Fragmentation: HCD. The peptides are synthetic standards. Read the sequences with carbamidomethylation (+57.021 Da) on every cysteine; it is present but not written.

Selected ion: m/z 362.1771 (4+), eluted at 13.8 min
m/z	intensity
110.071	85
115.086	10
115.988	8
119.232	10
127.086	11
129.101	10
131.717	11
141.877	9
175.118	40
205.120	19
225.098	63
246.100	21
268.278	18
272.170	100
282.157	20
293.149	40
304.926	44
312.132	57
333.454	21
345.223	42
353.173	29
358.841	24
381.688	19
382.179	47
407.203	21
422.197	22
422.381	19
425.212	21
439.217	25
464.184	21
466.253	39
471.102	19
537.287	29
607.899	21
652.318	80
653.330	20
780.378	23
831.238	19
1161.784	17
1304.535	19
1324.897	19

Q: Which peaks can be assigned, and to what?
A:
175.118 → y1 +R
272.170 → y2 +P
205.120 → y3 2+ +H
466.253 → y4 +G
537.287 → y5 +A
652.318 → y6 +D
780.378 → y7 +Q
439.217 → y8 2+ +P
293.149 → y8 3+
225.098 → b2 +HS
312.132 → b3 +S
425.212 → b4 +L
381.688 → y7-H2O 2+
382.179 → y7-NH3 2+
407.203 → b4-H2O
110.071 → immonium H

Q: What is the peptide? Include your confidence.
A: HSSLSGPQDAGHPR [0.99]

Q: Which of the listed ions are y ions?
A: y1, y2, y3, y4, y5, y6, y7 and y8.

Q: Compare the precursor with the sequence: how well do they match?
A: -1.0 ppm, based on a calculated m/z of 362.1775.